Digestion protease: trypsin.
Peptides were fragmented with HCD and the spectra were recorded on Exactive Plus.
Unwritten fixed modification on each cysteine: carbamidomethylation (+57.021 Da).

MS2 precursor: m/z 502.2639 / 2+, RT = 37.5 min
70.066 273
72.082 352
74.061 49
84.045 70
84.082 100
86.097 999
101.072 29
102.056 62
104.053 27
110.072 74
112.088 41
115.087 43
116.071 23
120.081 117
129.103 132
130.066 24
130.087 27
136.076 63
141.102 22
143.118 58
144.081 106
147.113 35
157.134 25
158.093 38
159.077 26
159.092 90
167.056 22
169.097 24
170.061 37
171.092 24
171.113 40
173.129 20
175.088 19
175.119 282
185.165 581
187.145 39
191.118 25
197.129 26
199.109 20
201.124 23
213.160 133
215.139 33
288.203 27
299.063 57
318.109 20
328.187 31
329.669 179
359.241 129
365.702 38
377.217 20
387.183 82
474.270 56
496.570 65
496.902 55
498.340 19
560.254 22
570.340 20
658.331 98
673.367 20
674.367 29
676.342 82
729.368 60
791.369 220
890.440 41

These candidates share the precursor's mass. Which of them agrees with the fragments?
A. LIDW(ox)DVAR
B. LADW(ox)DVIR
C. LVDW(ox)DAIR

Candidate C: LVDW(ox)DAIR. Matches (b and y ions) = 2 for A, 3 for B and 9 for C.

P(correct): 0.90
Peak labels: 72.08 (imm(V)); 86.10 (imm(L/I)); 112.09 (imm(R-NH3)); 158.09 (y1-NH3); 159.09 (imm(W)); 175.12 (y1); 185.17 (a2); 213.16 (b2); 288.20 (y2); 318.11 (DW(ox) internal); 328.19 (b3); 329.67 (y5-H2O++); 359.24 (y3); 387.18 (y6-H2O++); 474.27 (y4); 658.33 (y5-H2O); 676.34 (y5); 791.37 (y6); 890.44 (y7)